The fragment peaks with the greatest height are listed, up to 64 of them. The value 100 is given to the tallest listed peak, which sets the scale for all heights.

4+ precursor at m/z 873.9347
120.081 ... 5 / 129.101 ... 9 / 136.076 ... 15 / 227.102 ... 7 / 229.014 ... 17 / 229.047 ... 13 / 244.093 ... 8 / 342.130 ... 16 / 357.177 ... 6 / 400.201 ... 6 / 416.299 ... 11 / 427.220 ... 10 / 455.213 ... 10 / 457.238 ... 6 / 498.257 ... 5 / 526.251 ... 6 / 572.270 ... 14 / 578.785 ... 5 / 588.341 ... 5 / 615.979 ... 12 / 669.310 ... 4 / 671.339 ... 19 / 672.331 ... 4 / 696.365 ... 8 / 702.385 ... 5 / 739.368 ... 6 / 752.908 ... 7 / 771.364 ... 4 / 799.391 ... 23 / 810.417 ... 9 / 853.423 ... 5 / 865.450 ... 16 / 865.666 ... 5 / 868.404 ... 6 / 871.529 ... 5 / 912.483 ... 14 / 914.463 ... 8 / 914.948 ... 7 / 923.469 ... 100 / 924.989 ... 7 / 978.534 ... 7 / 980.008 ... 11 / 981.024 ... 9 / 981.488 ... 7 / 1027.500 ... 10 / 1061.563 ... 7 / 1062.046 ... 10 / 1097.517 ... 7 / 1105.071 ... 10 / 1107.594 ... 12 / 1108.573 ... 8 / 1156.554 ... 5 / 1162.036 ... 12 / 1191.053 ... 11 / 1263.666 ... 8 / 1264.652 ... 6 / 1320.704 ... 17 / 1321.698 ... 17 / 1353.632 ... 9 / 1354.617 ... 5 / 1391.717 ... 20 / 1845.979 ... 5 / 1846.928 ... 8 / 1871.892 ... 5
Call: KNDVDVQIDQESYLPEDIAGGVEIYNGDRKI
Estimated probability: 0.99
Modifications: none
Chemical formula: C151H238N40O55
Monoisotopic mass: 3491.7056 Da
Precursor error: +1.2 ppm
Explained intensity: 70%
Bond coverage: 21 of 30
From protein: V-type proton ATPase subunit E 1 (ATP6V1E1, P36543)
Organism: Homo sapiens
Precursor neutral mass: 3491.710 Da
Residues the ladder does not order: K1-V4, Q10-E11, P15-E16, G21-V22, G27-D28, R29-I31
Ion assignments: y17^2 923.469, b7 799.391, y13 1391.717, b6 671.339, y12+i 1321.698, y12 1320.704, y7 865.450, internal PED 342.130, immonium Y 136.076, b5 572.270, b8 912.483, y9 1107.594, y17^3 615.979, y3 416.299, y18^2 980.008, b9 1027.500, y20^2 1105.071, internal LPED 455.213, b12-H2O 1353.632, y15^2 810.417, y11 1263.666, y17-H2O^2 914.463, y13^2 696.365, internal DQ 244.093, y8 978.534, y17-NH3^2 914.948, internal PE 227.102, y19^2 1061.563, y14^2 752.908, internal PEDIA 526.251, internal QID 357.177, b4 457.238, b7^2 400.201, b12-NH3 1354.617, y6 702.385, y5 588.341

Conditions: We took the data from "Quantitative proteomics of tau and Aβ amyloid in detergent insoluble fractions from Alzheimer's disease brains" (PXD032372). Sample species: Homo sapiens. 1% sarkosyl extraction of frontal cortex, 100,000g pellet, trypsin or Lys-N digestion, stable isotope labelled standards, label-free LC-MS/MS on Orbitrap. Recorded for this sample: material: frontal cortex; clinical group: Alzheimer's disease. Digestion protease: Lys-N. Precursors were fragmented using HCD; instrument: Orbitrap Eclipse.